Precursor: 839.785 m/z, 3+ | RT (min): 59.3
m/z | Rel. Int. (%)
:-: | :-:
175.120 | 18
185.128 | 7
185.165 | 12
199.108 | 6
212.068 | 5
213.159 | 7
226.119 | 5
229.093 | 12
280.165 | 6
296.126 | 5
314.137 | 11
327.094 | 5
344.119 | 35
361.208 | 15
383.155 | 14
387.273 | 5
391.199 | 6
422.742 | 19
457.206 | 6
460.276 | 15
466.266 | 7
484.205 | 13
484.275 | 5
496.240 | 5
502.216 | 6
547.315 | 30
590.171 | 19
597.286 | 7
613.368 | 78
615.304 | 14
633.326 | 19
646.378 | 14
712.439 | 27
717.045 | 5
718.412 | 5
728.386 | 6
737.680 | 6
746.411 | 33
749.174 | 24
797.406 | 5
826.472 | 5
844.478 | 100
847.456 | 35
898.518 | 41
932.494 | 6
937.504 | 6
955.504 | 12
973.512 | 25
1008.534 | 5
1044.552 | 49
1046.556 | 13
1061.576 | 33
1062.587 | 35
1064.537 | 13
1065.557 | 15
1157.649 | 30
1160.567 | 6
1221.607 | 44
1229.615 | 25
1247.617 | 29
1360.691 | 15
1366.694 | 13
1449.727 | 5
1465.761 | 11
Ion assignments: 361.208 [y3 +VDK] | 460.276 [y4 +V] | 547.315 [y5 +S] | 646.378 [y6 +V] | 844.478 [y8 +PT] | 422.742 [y8 2+] | 973.512 [y9 +E] | 1044.552 [y10 +A] | 1157.649 [y11 +L] | 391.199 [b3 +DKF] | 633.326 [b5 +EI] | 746.411 [b6 +I] | 847.456 [b7 +T] | 1160.567 [b10 +PSE] | 1247.617 [b11 +S] | 1360.691 [b12 +I] | 826.472 [y8-H2O] | 955.504 [y9-H2O] | 226.119 [b2-H2O] | 615.304 [b5-H2O] | 1229.615 [b11-H2O] | 718.412 [a6] | 185.128 [int(LA)] | 199.108 [int(TP)] | 296.126 [int(PSE-H2O)] | 314.137 [int(PSE)] | 484.275 [int(PTVSV)]
Best match: DKFEIITPSESILAEPTVSVVDK [very strong]
Elemental formula: C113H185N25O39
Share of listed intensity explained: 49%

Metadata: Digestion was done with trypsin. Mass spectrometer Q Exactive HF, fragmentation HCD.